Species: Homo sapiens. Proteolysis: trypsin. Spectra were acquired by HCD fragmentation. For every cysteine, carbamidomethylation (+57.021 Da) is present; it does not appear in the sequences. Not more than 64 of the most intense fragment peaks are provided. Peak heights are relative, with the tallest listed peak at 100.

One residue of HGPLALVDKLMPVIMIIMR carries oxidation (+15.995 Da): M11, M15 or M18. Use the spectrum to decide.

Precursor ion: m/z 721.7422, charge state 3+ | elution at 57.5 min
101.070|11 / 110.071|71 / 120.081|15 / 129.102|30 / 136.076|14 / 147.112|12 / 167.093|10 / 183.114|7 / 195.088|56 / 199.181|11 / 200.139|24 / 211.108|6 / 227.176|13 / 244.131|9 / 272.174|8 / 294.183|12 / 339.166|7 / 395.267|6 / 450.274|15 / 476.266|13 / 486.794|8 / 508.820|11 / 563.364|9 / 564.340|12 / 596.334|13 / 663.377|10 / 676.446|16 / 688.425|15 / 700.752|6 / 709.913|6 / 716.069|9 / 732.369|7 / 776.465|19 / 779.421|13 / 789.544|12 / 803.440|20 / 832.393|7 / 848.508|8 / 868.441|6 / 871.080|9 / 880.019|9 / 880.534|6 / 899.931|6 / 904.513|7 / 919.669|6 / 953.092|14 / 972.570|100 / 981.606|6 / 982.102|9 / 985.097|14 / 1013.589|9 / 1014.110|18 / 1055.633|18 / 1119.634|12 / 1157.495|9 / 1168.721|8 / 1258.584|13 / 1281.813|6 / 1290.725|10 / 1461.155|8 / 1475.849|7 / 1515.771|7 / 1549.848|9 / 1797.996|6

The site that agrees with b11++ at 596.334, y6 at 776.465 and y8 at 972.570 is M11 and not M15. Fits M11, not M18: b11++ at 596.334, y6 at 776.465 and y8 at 972.570. The location is M11: HGPLALVDKLM[Oxidation]PVIMIIMR.

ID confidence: confident, 99%
Fragment ions: y5 = 663.377, y6 = 776.465, y8 = 972.570, y8++ = 486.794, y9 = 1119.634, y12 = 1475.849, y15++ = 880.019, y17++ = 985.097, y18++ = 1013.589, b2 = 195.088, b5 = 476.266, b7 = 688.425, b8 = 803.440, b11++ = 596.334, y13-NH3++ = 779.421, a2 = 167.093, parent-NH3+++ = 716.069, internal-II-CO = 199.181, internal-II = 227.176, internal-DK = 244.131, internal-PLAL = 395.267, Imm-H = 110.071